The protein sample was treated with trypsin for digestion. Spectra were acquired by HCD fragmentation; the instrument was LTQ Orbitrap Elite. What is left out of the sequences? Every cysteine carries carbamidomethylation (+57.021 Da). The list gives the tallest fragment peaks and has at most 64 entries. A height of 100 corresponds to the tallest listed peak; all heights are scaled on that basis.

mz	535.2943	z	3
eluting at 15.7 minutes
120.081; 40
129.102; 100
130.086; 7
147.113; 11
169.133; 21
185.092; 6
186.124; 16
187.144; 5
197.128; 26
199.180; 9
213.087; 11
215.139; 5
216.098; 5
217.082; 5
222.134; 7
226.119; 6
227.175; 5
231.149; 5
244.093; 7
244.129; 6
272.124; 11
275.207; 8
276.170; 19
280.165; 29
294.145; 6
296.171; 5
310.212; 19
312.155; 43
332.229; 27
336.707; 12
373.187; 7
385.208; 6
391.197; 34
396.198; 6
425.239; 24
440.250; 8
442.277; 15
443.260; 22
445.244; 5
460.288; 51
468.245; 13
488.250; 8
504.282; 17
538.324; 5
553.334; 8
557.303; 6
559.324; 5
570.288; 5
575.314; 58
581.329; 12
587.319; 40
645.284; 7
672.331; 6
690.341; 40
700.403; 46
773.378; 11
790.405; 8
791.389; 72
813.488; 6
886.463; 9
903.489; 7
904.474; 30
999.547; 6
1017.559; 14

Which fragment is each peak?
129.102 y1-H2O, 791.389 y7, 575.314 y5, 460.288 y4, 700.403 b6, 312.155 internal-DPV, 690.341 y6, 120.081 Imm-F, 587.319 b5, 391.197 b3, 904.474 y8, 332.229 y3, 197.128 internal-PV, 425.239 internal-DPVL, 443.260 y4-NH3, 169.133 internal-PV-CO, 310.212 internal-PVL, 276.170 b2, 186.124 internal-GK, 442.277 y4-H2O, 1017.559 y9, 213.087 internal-DP, 147.113 y1, 773.378 y7-H2O, 199.180 internal-LL-CO, 886.463 y8-H2O, 488.250 b4, 275.207 y2, 440.250 internal-KDPV, 373.187 b3-H2O, 222.134 y4-NH3(2+), 244.093 internal-N(deam)Q, 130.086 y1-NH3, 244.129 internal-KD, 813.488 b7, 185.092 internal-DP-CO, 396.198 y7(2+), 999.547 y9-H2O, 672.331 y6-H2O, 227.175 internal-LL, 215.139 internal-LT, 187.144 internal-LT-CO, 216.098 internal-N(deam)Q-CO, 559.324 a5, 217.082 internal-TD, 570.288 b5-NH3

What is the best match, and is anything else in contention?
FKDPVLLTDN(deam)QGKK (near certain)